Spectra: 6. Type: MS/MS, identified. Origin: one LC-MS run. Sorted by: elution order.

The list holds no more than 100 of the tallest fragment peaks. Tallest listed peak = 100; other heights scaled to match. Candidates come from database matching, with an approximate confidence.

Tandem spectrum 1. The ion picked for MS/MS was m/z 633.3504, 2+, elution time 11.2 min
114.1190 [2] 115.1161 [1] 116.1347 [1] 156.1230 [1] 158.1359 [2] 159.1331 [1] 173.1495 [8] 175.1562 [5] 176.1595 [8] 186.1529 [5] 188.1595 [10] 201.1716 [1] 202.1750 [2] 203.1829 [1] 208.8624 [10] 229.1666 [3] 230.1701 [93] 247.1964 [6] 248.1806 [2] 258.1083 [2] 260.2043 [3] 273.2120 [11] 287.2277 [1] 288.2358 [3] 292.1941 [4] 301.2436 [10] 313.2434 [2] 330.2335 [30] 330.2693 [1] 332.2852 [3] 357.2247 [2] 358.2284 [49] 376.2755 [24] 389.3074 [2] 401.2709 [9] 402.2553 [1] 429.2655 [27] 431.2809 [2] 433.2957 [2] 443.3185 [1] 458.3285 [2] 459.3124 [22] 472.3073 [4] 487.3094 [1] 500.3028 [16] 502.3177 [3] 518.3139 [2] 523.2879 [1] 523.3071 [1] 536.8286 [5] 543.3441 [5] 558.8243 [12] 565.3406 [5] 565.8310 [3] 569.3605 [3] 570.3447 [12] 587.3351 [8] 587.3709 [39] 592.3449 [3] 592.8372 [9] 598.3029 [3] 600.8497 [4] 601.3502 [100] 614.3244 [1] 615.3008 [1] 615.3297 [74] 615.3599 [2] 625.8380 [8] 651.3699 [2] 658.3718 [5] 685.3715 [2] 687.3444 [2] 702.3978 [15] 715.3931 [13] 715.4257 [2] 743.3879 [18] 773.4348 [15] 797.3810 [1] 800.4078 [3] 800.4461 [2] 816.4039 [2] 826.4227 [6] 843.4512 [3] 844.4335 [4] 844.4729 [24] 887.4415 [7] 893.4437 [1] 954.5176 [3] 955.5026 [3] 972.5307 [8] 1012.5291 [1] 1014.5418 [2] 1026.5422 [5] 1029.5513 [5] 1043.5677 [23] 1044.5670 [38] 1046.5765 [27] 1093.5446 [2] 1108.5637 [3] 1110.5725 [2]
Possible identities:
1) (+229.16)-QAADQM(+15.99)K(+229.16) - 99%
PTMs: a TMT 6/10/11-plex tag on the N-terminus, oxidation on M6 and a TMT 6/10/11-plex tag on K7
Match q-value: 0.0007
Residues the ladder does not order: none
Ions assigned: {"y_1": 376.2755, "y_2": 523.3071, "y_3": 651.3699, "b_1": 358.2284, "b_2": 429.2655, "b_3": 500.3028, "b_4": 615.3297, "b_5": 743.3879, "y_2-CH4SO": 459.3124, "y_3-CH4SO": 587.3709, "y_4-CH4SO": 702.3978, "y_5-CH4SO": 773.4348, "y_6-CH4SO": 844.4729, "b_4-NH3": 598.3029, "b_6-CH4SO": 826.4227, "a_1": 330.2335, "a_2": 401.2709, "a_3": 472.3073, "a_4": 587.3351, "a_5": 715.3931, "precursor-CH4SO²⁺": 601.3502, "int(AAD)": 258.1083, "whole tag": 230.1701}

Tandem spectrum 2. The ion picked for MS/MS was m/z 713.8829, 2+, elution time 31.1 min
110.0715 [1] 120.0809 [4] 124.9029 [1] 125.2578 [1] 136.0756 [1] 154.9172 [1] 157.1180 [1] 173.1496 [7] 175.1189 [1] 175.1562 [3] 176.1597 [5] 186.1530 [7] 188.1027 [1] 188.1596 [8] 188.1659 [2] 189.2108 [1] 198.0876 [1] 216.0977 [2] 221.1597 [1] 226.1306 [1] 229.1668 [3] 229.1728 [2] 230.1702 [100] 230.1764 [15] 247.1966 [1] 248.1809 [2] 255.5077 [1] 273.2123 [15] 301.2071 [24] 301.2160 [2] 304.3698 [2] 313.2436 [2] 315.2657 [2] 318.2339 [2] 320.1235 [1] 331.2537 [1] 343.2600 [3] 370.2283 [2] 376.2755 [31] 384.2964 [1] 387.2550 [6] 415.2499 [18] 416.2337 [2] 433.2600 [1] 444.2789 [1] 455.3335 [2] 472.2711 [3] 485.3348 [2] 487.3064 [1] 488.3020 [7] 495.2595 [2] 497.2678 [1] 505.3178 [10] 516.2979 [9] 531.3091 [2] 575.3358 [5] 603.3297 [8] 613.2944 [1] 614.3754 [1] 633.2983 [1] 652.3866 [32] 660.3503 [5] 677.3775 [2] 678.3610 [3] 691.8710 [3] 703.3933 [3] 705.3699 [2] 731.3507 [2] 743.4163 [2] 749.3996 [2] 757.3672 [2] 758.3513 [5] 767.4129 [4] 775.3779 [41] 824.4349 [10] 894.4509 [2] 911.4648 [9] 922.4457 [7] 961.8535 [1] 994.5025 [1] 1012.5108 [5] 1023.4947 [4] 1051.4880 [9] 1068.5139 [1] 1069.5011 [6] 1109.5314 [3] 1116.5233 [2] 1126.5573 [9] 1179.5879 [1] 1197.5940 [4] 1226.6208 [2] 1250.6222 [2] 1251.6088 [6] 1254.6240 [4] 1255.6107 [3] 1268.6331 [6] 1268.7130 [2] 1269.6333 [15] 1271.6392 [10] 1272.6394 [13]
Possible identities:
1) (+229.16)-ANTSGDFEK(+229.16) - 99%
PTMs: a TMT 6/10/11-plex tag on the N-terminus and a TMT 6/10/11-plex tag on K9
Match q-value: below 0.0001
Residues the ladder does not order: none
Ions assigned: {"y_1": 376.2755, "y_2": 505.3178, "y_3": 652.3866, "y_4": 767.4129, "y_5": 824.4349, "y_6": 911.4648, "y_7": 1012.5108, "y_8": 1126.5573, "b_1": 301.2071, "b_2": 415.2499, "b_3": 516.2979, "b_4": 603.3297, "b_5": 660.3503, "b_6": 775.3779, "b_7": 922.4457, "b_8": 1051.4880, "y_2-H2O": 487.3064, "y_4-H2O": 749.3996, "y_7-H2O": 994.5025, "y_8-NH3": 1109.5314, "b_6-H2O": 757.3672, "b_6-NH3": 758.3513, "a_1": 273.2123, "a_2": 387.2550, "a_3": 488.3020, "a_4": 575.3358, "a_7": 894.4509, "a_8": 1023.4947, "precursor-NH3²⁺": 705.3699, "int(NT-CO)": 188.1027, "int(NT-H2O)": 198.0876, "int(NT)": 216.0977, "int(GDF)": 320.1235, "Imm-F": 120.0809, "whole tag": 230.1702}

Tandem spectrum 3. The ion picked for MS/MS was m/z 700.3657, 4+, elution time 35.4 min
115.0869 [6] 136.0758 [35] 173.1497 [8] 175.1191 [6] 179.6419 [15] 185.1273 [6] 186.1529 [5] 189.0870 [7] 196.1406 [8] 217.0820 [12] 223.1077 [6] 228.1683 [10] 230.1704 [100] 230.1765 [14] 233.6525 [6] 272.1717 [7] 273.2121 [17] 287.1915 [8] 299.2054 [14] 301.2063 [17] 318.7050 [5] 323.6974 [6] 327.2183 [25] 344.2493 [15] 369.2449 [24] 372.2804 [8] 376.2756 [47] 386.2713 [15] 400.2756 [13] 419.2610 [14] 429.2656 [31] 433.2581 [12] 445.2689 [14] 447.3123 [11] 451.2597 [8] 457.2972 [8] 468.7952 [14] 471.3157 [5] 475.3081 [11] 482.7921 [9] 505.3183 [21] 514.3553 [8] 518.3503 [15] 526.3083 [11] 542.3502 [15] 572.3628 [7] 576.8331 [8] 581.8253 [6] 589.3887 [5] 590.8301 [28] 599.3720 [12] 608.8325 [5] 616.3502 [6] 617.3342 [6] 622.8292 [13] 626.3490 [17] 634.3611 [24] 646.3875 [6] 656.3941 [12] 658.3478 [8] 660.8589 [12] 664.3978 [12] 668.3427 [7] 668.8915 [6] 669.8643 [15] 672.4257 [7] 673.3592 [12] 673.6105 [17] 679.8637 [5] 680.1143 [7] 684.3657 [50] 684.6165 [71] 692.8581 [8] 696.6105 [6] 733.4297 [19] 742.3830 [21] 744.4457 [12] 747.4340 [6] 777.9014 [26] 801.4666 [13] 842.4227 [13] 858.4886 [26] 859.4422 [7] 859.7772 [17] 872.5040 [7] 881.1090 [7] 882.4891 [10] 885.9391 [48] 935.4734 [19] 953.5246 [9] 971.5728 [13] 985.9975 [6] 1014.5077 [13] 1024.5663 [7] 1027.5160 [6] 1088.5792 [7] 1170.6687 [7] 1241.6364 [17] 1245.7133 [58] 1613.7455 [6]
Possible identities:
1) (+229.16)-RPPTM(+15.99)TVSEASYQSERVEEK(+229.16) - 99%
PTMs: a TMT 6/10/11-plex tag on the N-terminus, oxidation on M5 and a TMT 6/10/11-plex tag on K20
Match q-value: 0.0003
Residues the ladder does not order: P2-M5, S11-Y12, Q13-E15
Ions assigned: {"y_1": 376.2756, "y_2": 505.3183, "y_3": 634.3611, "y_4": 733.4297, "y_5²⁺": 445.2689, "y_8²⁺": 617.3342, "y_10²⁺": 742.3830, "y_11²⁺": 777.9014, "y_12²⁺": 842.4227, "y_13²⁺": 885.9391, "y_14²⁺": 935.4734, "y_15²⁺": 985.9975, "b_1": 386.2713, "b_9²⁺": 622.8292, "b_10²⁺": 658.3478, "y_3-H2O": 616.3502, "y_5-NH3": 872.5040, "y_7-NH3": 1088.5792, "b_2-NH3²⁺": 233.6525, "b_4-NH3": 664.3978, "b_11-H2O²⁺": 692.8581, "precursor-CH4SO⁴⁺": 684.3657, "Imm-Y": 136.0758, "whole tag": 230.1704, "precursor-CH4SO⁴⁺ iso1": 684.6165}

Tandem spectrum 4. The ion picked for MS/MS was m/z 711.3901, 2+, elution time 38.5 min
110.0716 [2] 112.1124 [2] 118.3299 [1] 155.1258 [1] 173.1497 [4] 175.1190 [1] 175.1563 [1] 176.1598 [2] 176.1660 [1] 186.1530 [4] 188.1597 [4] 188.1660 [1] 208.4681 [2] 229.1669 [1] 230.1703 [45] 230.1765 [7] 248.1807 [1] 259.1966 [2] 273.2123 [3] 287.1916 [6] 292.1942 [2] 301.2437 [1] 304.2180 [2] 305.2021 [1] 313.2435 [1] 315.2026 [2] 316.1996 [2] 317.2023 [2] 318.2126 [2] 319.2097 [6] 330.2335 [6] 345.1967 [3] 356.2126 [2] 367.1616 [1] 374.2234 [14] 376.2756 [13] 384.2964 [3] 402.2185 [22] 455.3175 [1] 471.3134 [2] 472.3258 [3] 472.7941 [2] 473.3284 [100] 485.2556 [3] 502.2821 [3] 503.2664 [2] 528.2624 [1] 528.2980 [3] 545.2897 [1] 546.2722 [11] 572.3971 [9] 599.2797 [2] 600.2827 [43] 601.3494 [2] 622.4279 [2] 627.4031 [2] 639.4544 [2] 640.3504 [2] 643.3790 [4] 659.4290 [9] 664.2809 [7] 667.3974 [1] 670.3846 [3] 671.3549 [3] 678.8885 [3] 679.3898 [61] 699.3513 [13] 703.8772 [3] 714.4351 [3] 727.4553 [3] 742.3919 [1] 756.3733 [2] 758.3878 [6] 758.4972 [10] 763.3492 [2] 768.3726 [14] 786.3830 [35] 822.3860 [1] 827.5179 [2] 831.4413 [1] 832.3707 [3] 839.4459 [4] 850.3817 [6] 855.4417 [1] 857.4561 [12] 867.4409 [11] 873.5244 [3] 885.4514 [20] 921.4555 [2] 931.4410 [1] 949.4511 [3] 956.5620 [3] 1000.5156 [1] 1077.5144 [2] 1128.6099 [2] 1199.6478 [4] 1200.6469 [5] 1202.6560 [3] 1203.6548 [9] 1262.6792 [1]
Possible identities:
1) (+229.16)-GDM(+15.99)DVSVPK(+229.16) - 99%
PTMs: a TMT 6/10/11-plex tag on the N-terminus, oxidation on M3 and a TMT 6/10/11-plex tag on K9
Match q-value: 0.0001
Residues the ladder does not order: none
Ions assigned: {"y_1": 376.2756, "y_2": 473.3284, "y_3": 572.3971, "y_4": 659.4290, "y_5": 758.4972, "y_6": 873.5244, "b_1": 287.1916, "b_2": 402.2185, "b_4": 664.2809, "b_5": 763.3492, "b_6": 850.3817, "b_7": 949.4511, "y_2-H2O": 455.3175, "y_7-CH4SO": 956.5620, "b_3-CH4SO": 485.2556, "b_4-CH4SO": 600.2827, "b_5-CH4SO": 699.3513, "b_6-CH4SO": 786.3830, "b_6-H2O": 832.3707, "b_7-CH4SO": 885.4514, "b_7-H2O": 931.4410, "a_1": 259.1966, "a_2": 374.2234, "a_6": 822.3860, "a_7": 921.4555, "precursor-CH4SO²⁺": 679.3898, "whole tag": 230.1703}

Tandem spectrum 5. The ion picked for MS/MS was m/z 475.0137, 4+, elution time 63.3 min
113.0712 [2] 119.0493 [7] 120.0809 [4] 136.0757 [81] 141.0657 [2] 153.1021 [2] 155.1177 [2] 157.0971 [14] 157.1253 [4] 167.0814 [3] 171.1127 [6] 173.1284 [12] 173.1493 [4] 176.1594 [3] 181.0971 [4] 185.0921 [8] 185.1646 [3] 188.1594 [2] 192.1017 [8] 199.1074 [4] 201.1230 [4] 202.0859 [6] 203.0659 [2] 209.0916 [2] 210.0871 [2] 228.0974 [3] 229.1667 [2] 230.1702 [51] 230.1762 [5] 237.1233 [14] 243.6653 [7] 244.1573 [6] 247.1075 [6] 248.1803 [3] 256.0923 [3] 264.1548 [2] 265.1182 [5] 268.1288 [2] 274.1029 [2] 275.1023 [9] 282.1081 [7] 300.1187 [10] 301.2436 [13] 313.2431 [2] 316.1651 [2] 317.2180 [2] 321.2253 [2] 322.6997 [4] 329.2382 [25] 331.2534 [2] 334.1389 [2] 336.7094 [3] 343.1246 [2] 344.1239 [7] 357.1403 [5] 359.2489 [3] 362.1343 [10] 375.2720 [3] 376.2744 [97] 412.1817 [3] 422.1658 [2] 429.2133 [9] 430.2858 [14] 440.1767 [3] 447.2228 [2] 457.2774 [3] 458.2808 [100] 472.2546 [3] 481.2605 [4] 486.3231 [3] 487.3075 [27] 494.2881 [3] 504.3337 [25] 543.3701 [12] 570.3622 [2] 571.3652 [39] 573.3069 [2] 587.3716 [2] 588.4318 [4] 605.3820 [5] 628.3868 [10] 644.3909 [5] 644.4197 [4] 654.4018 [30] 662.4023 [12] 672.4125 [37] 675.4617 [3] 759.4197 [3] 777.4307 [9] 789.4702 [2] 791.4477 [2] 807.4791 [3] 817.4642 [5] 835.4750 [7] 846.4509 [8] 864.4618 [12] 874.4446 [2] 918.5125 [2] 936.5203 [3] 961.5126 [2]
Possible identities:
1) (+229.16)-VEITYTPSDGTQK(+229.16) - 99%
PTMs: a TMT 6/10/11-plex tag on the N-terminus and a TMT 6/10/11-plex tag on K13
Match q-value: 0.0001
Residues the ladder does not order: none
Ions assigned: {"y_1": 376.2744, "y_2": 504.3337, "y_3": 605.3820, "y_4": 662.4023, "y_5": 777.4307, "y_6": 864.4618, "y_7": 961.5126, "y_7²⁺": 481.2605, "b_1": 329.2382, "b_2": 458.2808, "b_3": 571.3652, "b_4": 672.4125, "b_5": 835.4750, "b_6": 936.5203, "y_1-NH3": 359.2489, "y_2-H2O": 486.3231, "y_2-NH3": 487.3075, "y_2-NH3²⁺": 244.1573, "y_3-H2O": 587.3716, "y_4-H2O": 644.3909, "y_4-H2O²⁺": 322.6997, "y_5-H2O": 759.4197, "y_6-H2O": 846.4509, "y_7-H2O²⁺": 472.2546, "b_4-H2O": 654.4018, "b_5-H2O": 817.4642, "b_6-H2O": 918.5125, "a_1": 301.2436, "a_2": 430.2858, "a_3": 543.3701, "a_4": 644.4197, "a_5": 807.4791, "int(PS-CO)": 157.0971, "int(PS-H2O)": 167.0814, "int(TP-CO)": 171.1127, "int(TP-H2O)": 181.0971, "int(PS)": 185.0921, "int(TP)": 199.1074, "int(SD)": 203.0659, "int(TY-CO)": 237.1233, "int(TY-H2O)": 247.1075, "int(DGT-H2O)": 256.0923, "int(TY)": 265.1182, "int(DGT)": 274.1029, "int(PSD-H2O)": 282.1081, "int(PSD)": 300.1187, "int(PSDG)": 357.1403, "Imm-Y": 136.0757, "whole tag": 230.1702}

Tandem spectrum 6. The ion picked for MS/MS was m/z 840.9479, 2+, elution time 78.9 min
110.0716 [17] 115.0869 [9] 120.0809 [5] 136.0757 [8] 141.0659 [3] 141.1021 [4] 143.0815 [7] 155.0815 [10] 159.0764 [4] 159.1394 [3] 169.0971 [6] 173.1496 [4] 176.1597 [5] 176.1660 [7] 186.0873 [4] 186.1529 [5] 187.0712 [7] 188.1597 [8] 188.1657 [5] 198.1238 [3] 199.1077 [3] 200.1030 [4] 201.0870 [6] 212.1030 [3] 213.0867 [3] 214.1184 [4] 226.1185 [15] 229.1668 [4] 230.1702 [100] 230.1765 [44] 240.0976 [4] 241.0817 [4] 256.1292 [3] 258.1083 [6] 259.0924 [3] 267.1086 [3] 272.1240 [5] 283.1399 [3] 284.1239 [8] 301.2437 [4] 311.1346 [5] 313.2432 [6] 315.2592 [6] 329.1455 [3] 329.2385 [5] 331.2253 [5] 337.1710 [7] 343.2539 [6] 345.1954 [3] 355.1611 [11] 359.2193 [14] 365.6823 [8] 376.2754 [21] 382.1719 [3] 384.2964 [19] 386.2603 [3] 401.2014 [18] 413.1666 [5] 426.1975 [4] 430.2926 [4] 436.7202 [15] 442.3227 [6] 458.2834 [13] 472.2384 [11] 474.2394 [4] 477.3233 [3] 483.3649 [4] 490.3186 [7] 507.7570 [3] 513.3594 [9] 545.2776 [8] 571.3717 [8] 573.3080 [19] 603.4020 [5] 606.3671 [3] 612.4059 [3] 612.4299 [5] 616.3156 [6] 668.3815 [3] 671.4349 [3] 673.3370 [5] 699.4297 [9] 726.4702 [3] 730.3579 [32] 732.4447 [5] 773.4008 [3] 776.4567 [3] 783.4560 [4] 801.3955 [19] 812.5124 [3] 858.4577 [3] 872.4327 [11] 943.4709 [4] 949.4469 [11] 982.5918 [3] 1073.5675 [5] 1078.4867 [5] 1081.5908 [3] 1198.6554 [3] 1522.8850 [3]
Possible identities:
1) (+229.16)-IDDFNDELNK(+229.16) - 90%
PTMs: a TMT 6/10/11-plex tag on the N-terminus and a TMT 6/10/11-plex tag on K10
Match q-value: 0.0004
Residues the ladder does not order: F4-D6
Ions assigned: {"y_1": 376.2754, "y_2": 490.3186, "y_3": 603.4020, "y_4": 732.4447, "b_1": 343.2539, "b_2": 458.2834, "b_3": 573.3080, "b_6": 949.4469, "b_7": 1078.4867, "a_1": 315.2592, "Imm-F": 120.0809, "whole tag": 230.1702}
Probably co-isolated: (+229.16)-VLAVNQENEHLMEDYEK(+229.16) (3+), giving b_2 442.3227, b_3 513.3594, b_4 612.4299, y_3 668.3815, b_5 726.4702

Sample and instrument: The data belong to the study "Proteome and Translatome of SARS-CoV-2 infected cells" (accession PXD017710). This one is from Homo sapiens. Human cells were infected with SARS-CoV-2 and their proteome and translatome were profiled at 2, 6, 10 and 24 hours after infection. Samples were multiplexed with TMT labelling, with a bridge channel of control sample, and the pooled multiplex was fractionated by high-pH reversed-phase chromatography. Sample details: run type: fraction series; material: cells; fraction: 3. Protease: trypsin. Fragment spectra were generated by HCD and measured on Q Exactive HF.